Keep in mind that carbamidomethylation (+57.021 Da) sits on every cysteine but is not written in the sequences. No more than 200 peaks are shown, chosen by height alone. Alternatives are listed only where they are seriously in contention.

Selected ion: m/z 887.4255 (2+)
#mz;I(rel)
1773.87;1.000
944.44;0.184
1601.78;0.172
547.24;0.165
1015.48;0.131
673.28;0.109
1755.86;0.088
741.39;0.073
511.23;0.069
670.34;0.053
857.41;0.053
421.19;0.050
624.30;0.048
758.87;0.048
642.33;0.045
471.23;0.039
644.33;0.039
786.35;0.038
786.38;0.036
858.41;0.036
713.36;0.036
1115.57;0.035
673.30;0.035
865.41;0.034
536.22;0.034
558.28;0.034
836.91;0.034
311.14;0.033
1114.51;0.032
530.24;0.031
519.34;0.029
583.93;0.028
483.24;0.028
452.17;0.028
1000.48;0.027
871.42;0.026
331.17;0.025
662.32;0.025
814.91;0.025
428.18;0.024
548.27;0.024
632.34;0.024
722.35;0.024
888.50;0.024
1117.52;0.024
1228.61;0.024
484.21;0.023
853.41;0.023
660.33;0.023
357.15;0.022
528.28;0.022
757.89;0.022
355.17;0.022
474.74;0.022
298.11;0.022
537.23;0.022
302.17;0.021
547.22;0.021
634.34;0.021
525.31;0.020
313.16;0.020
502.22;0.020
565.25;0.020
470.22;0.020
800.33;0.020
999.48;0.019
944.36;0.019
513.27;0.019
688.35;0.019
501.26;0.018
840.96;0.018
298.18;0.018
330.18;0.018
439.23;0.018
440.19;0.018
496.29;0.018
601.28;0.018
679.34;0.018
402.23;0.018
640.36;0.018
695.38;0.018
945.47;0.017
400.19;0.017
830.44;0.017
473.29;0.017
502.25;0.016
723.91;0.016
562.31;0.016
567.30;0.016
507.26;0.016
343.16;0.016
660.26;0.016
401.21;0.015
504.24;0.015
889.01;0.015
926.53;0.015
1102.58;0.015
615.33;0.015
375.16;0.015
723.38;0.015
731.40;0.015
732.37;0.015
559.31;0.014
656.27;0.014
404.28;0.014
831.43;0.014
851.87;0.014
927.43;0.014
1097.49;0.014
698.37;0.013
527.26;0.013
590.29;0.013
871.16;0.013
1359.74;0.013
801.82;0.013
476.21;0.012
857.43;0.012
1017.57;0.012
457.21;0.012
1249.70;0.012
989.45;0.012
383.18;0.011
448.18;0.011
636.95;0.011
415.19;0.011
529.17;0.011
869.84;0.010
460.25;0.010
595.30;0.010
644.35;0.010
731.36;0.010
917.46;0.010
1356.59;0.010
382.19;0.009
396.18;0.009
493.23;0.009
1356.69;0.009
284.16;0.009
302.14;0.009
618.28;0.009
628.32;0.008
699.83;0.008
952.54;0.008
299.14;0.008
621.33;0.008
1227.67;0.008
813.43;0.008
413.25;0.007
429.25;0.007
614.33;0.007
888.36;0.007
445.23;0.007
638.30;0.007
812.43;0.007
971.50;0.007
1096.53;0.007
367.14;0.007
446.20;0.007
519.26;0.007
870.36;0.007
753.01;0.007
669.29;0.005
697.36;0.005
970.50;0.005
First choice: TASASEIVASALHDNCK (confidence 99%)
PTMs: only the fixed ones | Chemical formula: C72H120N22O28S | Calculated mass: 1772.8363 Da | Precursor error: +0.1 ppm | Intensity explained: 50% | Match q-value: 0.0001
Explained peaks: 421.19 y(3)+, 536.22 y(4)+, 673.28 y(5)+, 786.35 y(6)+, 857.41 y(7)+, 944.44 y(8)+, 1015.48 y(9)+, 614.33 y(11)++, 1356.69 y(12)+, 722.35 y(13)++, 757.89 y(14)++, 1601.78 y(15)+, 836.91 y(16)++, 331.17 b(4)+, 547.24 b(6)+, 660.33 b(7)+, 830.44 b(9)+, 917.46 b(10)+, 1096.53 y(10)-H2O+, 670.34 y(12)-NH3++, 713.36 y(13)-H2O++, 313.16 b(4)-H2O+, 400.19 b(5)-H2O+, 741.39 b(8)-H2O+, 812.43 b(9)-H2O+, 970.50 b(11)-H2O+, 632.34 a(7)+, 1773.87 prec+, 367.14 internal HDN, 401.21 internal ASEI, 413.25 internal EIVA, 537.23 y(4)+ isotope, 858.41 y(7)+ isotope

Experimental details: The sample comes from Arabidopsis thaliana. Recorded for this sample: material: seedlings; time: 10 days; extract: anti-GFP immunoprecipitation. Proteins were digested with trypsin. Instrument: timsTOF Pro, CID.